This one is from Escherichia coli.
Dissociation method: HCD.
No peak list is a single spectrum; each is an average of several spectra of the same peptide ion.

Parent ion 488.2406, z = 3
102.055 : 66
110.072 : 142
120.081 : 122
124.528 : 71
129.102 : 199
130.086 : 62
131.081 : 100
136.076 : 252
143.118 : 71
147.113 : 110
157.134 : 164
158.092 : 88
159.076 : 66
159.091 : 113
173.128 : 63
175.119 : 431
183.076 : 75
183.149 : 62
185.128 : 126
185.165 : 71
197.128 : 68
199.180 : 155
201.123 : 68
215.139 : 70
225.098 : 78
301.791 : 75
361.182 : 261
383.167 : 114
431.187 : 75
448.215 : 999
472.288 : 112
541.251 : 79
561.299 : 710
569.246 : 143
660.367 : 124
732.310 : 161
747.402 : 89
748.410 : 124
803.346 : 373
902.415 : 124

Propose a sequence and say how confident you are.
SASHWYAVLSGER 0.99

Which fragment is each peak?
448.215 [y4], 561.299 [y5], 175.119 [y1], 803.346 [b7], 361.182 [y3], 136.076 [Y immonium], 732.310 [b6], 569.246 [b5], 110.072 [H immonium], 660.367 [y6], 902.415 [b8], 383.167 [b4], 159.091 [W immonium], 131.081 [a2], 158.092 [y1-NH3], 541.251 [a5], 225.098 [int(SH)], 431.187 [y4-NH3], 201.123 [int(LS)], 102.055 [E immonium], 159.076 [b2], 173.128 [int(LS-CO)]

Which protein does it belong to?
Ferric citrate uptake sigma factor regulator FecR (fecR, P23485), residues 15 to 27.

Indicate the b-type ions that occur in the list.
b2, b4, b5, b6, b7 and b8.